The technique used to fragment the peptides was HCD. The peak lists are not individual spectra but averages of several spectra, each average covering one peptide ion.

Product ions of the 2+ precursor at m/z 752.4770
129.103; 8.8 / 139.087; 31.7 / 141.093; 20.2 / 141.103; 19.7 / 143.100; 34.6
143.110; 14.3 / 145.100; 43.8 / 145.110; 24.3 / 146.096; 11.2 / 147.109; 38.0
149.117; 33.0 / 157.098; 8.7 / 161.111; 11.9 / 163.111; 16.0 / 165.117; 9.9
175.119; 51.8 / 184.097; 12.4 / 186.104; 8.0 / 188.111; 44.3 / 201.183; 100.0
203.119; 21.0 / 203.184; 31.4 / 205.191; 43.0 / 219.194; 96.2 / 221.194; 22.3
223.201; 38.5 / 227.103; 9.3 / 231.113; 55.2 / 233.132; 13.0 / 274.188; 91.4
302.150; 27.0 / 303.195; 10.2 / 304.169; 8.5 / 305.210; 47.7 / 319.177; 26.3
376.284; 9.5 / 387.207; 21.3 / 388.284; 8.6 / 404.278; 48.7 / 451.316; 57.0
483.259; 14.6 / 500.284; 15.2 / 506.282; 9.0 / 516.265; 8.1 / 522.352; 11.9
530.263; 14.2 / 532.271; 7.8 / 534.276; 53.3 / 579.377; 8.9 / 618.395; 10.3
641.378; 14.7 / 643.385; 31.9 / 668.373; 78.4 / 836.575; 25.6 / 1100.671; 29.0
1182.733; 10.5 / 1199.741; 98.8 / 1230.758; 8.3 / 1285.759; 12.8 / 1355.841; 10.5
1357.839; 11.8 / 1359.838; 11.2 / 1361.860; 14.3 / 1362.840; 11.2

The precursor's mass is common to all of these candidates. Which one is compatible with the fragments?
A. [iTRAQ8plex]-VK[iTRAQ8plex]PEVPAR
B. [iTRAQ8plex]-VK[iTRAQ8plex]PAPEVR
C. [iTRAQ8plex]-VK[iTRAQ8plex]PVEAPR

Choice B, [iTRAQ8plex]-VK[iTRAQ8plex]PAPEVR. Matched b and y ions by option: 5 for A, 8 for B and 5 for C.

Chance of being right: 99%
Peak assignments: [(175.119, "y1+"), (274.188, "y2+"), (305.210, "intact tag"), (376.284, "a1+"), (404.278, "b1+"), (483.259, "y4-NH3+"), (500.284, "y4+"), (668.373, "y6+"), (836.575, "b2+"), (1100.671, "y7+"), (1230.758, "b6+")]